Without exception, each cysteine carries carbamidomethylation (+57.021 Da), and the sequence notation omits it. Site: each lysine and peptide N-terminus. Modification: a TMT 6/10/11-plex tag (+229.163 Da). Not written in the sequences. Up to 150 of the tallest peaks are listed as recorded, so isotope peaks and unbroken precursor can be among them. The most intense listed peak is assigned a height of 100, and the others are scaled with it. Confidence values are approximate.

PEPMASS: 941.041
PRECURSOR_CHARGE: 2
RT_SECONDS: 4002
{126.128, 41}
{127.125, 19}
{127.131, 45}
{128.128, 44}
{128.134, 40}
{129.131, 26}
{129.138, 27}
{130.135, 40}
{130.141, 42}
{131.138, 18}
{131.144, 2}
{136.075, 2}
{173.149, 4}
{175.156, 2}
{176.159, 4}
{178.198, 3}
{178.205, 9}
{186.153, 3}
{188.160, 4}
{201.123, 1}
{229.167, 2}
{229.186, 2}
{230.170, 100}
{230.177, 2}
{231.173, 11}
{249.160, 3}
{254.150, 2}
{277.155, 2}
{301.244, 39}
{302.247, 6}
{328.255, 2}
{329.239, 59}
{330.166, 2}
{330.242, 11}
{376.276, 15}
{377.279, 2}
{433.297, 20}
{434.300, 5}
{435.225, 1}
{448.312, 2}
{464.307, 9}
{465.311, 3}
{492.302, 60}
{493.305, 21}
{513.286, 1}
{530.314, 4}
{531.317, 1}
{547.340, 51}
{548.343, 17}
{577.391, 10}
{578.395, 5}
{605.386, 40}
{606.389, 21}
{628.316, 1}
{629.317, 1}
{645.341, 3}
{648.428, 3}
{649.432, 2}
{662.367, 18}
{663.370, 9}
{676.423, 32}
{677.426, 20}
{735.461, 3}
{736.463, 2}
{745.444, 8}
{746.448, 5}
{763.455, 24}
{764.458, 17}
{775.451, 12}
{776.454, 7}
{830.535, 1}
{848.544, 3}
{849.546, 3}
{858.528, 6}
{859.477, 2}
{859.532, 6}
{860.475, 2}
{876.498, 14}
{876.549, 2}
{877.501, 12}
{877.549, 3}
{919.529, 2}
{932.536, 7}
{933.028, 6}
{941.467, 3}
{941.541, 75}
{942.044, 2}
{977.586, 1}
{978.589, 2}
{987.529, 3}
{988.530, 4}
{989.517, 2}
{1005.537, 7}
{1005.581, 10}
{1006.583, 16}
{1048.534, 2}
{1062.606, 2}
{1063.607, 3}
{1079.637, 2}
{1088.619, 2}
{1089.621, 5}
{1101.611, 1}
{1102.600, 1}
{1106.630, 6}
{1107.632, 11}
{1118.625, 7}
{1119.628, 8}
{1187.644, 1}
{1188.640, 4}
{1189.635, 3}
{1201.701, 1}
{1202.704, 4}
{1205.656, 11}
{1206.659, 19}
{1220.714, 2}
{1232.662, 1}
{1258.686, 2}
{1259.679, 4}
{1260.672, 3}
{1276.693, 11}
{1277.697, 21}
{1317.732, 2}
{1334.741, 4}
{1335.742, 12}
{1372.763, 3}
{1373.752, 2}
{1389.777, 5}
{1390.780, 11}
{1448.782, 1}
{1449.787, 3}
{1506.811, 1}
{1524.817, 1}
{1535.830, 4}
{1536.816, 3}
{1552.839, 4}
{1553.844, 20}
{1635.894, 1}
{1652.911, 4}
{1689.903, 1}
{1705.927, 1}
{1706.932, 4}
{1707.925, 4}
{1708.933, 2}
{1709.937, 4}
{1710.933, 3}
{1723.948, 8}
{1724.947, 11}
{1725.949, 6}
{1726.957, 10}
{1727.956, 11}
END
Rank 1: VYLASLETLDNGK
P(correct): 99%
Modifications: only the fixed ones
Chemical formula: C79[13C]8H143N17[15N]2O26
Intensity explained: 76%
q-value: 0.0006
Organism: Mus musculus
Observed mass: 1880.067 Da
Interpreted peaks: y1 +K at 376.276, y2 +G at 433.297, y3 +N at 547.340, y4 +D at 662.367, y5 +L at 775.451, y6 +T at 876.498, y7 +E at 1005.537, y8 +L at 1118.625, y9 +S at 1205.656, y10 +A at 1276.693, y11 +L at 1389.777, y12 +Y at 1552.839, b1 +V at 329.239, b2 +Y at 492.302, b3 +L at 605.386, b4 +A at 676.423, b5 +S at 763.455, b7 +LE at 1005.581, b8 +T at 1106.630, b10 +LD at 1334.741, b11 +N at 1448.782, y3-NH3 at 530.314, y4-NH3 at 645.341, y6-NH3 at 859.477, y7-H2O at 987.529, y9-H2O at 1187.644, y9-NH3 at 1188.640, y10-H2O at 1258.686, y10-NH3 at 1259.679, y11-NH3 at 1372.763, b5-H2O at 745.444, b6-H2O at 858.528, b8-H2O at 1088.619, b9-H2O at 1201.701, a1 at 301.244, a2 at 464.307, a3 at 577.391, a4 at 648.428, a5 at 735.461, a7 at 977.586, int. SL at 201.123, int. YL-CO at 249.160, int. YL at 277.155, int. SLE at 330.166, int. YLAS at 435.225, imm Y at 136.075, tag ion at 230.170, reporter ion at 126.128, reporter ion at 127.125, reporter ion at 127.131, reporter ion at 128.128, reporter ion at 128.134, reporter ion at 129.131, reporter ion at 129.138, reporter ion at 130.135, reporter ion at 130.141, reporter ion at 131.138, reporter ion at 131.144, tag ion 13C at 231.173, a1 13C at 302.247, b1 13C at 330.242, y1 13C at 377.279, y2 13C at 434.300, a2 13C at 465.311, b2 13C at 493.305, y3-NH3 13C at 531.317, y3 13C at 548.343, a3 13C at 578.395, b3 13C at 606.389, a4 13C at 649.432, y4 13C at 663.370, b4 13C at 677.426, a5 13C at 736.463, b5-H2O 13C at 746.448, b5 13C at 764.458, y5 13C at 776.454, b6-H2O 13C at 859.532, y6-NH3 13C at 860.475, y6 13C at 877.501, y8 13C at 1119.628, y9-NH3 13C at 1189.635, y10-NH3 13C at 1260.672

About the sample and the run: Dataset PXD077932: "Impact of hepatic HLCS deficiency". Species sampled: Mus musculus. Recorded for this sample: run type: fraction series; material: liver; genotype: Hlcs floxed; time: 24 h fasted; tmt mix: eGFP-injected control and iCre-injected Hlcs liver knockout; fraction: 10. Proteins were cut into peptides with trypsin. Instrument = Orbitrap Fusion Lumos; fragmentation = HCD.